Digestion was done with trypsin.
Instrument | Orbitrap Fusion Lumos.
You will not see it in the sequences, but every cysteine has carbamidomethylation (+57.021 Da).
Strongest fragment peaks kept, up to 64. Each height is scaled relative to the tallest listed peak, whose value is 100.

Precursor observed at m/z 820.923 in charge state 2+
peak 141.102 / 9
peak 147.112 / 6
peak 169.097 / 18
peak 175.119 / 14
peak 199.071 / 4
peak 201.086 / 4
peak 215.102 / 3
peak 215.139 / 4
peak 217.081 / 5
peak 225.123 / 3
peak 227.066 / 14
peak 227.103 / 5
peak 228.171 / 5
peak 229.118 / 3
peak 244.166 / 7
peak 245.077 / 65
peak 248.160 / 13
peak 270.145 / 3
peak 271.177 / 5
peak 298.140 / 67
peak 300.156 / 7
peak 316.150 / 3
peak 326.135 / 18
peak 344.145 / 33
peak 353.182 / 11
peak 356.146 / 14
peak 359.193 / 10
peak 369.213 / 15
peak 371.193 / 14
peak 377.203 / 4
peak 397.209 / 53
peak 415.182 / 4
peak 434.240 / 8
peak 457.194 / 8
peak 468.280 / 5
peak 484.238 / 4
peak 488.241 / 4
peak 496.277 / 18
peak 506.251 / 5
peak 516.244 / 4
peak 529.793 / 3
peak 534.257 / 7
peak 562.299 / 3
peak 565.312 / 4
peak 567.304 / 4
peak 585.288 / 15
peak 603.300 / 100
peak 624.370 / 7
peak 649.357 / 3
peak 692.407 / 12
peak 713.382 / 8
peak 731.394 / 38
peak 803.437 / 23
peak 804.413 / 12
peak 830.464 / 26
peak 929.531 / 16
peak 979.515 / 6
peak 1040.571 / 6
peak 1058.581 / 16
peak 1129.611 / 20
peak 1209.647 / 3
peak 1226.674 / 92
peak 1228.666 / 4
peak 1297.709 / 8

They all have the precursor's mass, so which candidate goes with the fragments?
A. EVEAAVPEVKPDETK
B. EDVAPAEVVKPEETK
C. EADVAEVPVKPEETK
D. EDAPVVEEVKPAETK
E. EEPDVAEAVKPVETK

The answer is B, EDVAPAEVVKPEETK.

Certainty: 99%
Assigned peaks: 141.102 is internal AP-CO; 147.112 is y1; 169.097 is internal AP; 201.086 is internal AE; 215.102 is internal DV; 217.081 is a2; 227.066 is b2-H2O; 227.103 is internal PE; 228.171 is internal VK; 229.118 is internal EV; 245.077 is b2; 248.160 is y2; 298.140 is internal PAE; 300.156 is internal AEV; 316.150 is a3; 326.135 is b3-H2O; 344.145 is b3; 356.146 is internal PEE; 359.193 is y3-H2O; 377.203 is y3; 397.209 is internal PAEV; 415.182 is b4; 457.194 is internal PEET; 484.238 is internal KPEE; 488.241 is y4-H2O; 496.277 is internal PAEVV; 506.251 is y4; 529.793 is y9^2+; 565.312 is y10^2+; 585.288 is y5-H2O; 603.300 is y5; 624.370 is internal PAEVVK; 649.357 is y12^2+; 713.382 is y6-H2O; 731.394 is y6; 830.464 is y7; 929.531 is y8; 1040.571 is y9-H2O; 1058.581 is y9; 1129.611 is y10; 1209.647 is y11-NH3; 1226.674 is y11; 1297.709 is y12